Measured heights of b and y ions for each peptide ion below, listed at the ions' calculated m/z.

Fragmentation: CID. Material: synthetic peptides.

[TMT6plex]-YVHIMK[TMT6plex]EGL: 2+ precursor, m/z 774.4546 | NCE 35
[742.445, 1000] b4+
[708.907, 970] b8++
[1056.607, 930] y7+
[680.397, 890] b7++
[806.464, 740] y5+
[615.875, 620] b6++
[629.361, 620] b3+
[393.234, 540] b1+
[492.302, 520] b2+
[919.548, 500] y6+
[1155.676, 460] y8+
[675.424, 380] y4+
[873.485, 160] b5+
[578.341, 110] y8++
[528.807, 90] y7++
[460.278, 20] y6++
[371.726, 10] b4++

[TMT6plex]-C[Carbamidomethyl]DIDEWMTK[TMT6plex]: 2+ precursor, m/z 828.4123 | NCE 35
[733.339, 1000] b4+
[923.486, 760] y5+
[505.228, 560] b2+
[397.725, 410] y4++
[1151.597, 380] y7+
[794.443, 340] y4+
[376.276, 260] y1+
[477.323, 230] y2+
[862.381, 230] b5+
[608.364, 210] y3+
[1048.461, 180] b6+
[1038.513, 170] y6+
[1179.501, 150] b7+
[1280.549, 130] b8+
[618.312, 110] b3+
[1266.624, 90] y8+
[390.201, 60] b1+
[576.302, 50] y7++
[519.760, 10] y6++

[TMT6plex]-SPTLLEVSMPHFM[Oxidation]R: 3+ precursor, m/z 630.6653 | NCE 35
[703.334, 1000] y5+
[870.513, 370] b6+
[741.471, 310] b5+
[921.407, 270] y7+
[352.171, 250] y5++
[510.741, 150] y8++
[834.375, 140] y6+
[711.387, 110] b11++
[858.439, 110] b13++
[515.303, 100] b3+
[469.223, 80] y3+
[461.207, 70] y7++
[969.582, 70] b7+
[303.644, 60] y4++
[606.282, 60] y4+
[1020.475, 60] y8+
[1056.614, 60] b8+
[784.921, 50] b12++
[1187.654, 50] b9+
[417.691, 40] y6++
[317.202, 30] b1+
[575.263, 30] y9++
[235.115, 20] y3++
[322.154, 20] y2+
[1149.518, 20] y9+

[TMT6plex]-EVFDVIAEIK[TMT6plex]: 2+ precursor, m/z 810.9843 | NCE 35
[720.377, 1000] b4+
[901.592, 550] y6+
[689.440, 410] y4+
[932.529, 350] b6+
[1132.609, 310] b8+
[489.360, 300] y2+
[819.445, 300] b5+
[1163.687, 260] y8+
[376.276, 240] y1+
[359.213, 210] b1+
[618.402, 210] y3+
[1003.566, 200] b7+
[458.281, 180] b2+
[1016.619, 170] y7+
[1262.756, 170] y9+
[605.350, 150] b3+
[1245.693, 120] b9+
[401.765, 10] y5++
[582.347, 10] y8++

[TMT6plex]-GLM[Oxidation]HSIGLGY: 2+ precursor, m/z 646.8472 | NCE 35
[471.257, 1000] b7++
[556.310, 640] b9++
[527.799, 630] b8++
[884.486, 220] b6+
[386.205, 140] b5++
[684.370, 110] b4+
[771.402, 110] b5+
[442.747, 90] b6++
[547.311, 90] b3+
[522.292, 80] y5+
[409.208, 60] y4+
[239.103, 50] y2+
[941.508, 50] b7+
[609.324, 40] y6+
[746.383, 30] y7+
[352.187, 20] y3+
[400.276, 10] b2+

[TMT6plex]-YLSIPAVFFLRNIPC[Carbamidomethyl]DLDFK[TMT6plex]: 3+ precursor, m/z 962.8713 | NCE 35
[1182.635, 1000] b18++
[1068.579, 730] b16++
[1091.090, 680] y16++
[523.344, 570] y2+
[751.455, 310] y4+
[1191.148, 270] y18++
[1123.566, 260] y7+
[1247.690, 240] y19++
[593.350, 210] b3+
[706.434, 200] b4+
[882.524, 180] b13++
[506.318, 110] b2+
[825.982, 100] b12++
[393.234, 90] b1+
[874.524, 80] b6+
[883.977, 80] y12++
[931.051, 80] b14++
[768.961, 70] b11++
[1125.121, 70] b17++
[1147.632, 70] y17++
[376.276, 50] y1+
[1256.169, 50] b19++
[1350.693, 50] y9+
[638.371, 40] y3+
[866.482, 40] y5+
[973.592, 40] b7+
[1011.066, 40] b15++
[1120.660, 40] b8+
[753.900, 30] y10++
[1764.041, 30] b13+
[562.286, 20] y7++
[1026.513, 20] y6+
[1042.564, 20] y15++
[1236.650, 20] y8+
[1267.729, 20] b9+
[1380.813, 20] b10+
[803.486, 10] b5+
[810.443, 10] y11++

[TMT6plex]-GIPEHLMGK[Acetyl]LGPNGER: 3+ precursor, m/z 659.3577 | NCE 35
[617.844, 1000] b9++
[382.219, 900] b5++
[629.300, 770] y6+
[438.761, 570] b6++
[969.511, 480] y9+
[626.371, 450] b4+
[674.386, 410] b10++
[742.384, 400] y7+
[702.897, 380] b11++
[1100.552, 380] y10+
[572.279, 280] y5+
[763.430, 230] b5+
[504.281, 210] b7++
[400.276, 150] b2+
[675.851, 150] y12++
[532.792, 140] b8++
[912.490, 140] y8+
[901.477, 130] b15++
[876.514, 110] b6+
[607.322, 100] y11++
[1213.636, 80] y11+
[808.445, 60] b13++
[475.226, 50] y4+
[361.183, 40] y3+
[788.899, 40] y14++
[287.192, 30] b1+
[740.372, 30] y13++
[836.956, 30] b14++
[1007.555, 30] b7+
[456.749, 20] y8++
[485.259, 20] y9++
[497.328, 20] b3+
[550.779, 20] y10++
[1064.576, 20] b8+
[751.424, 10] b12++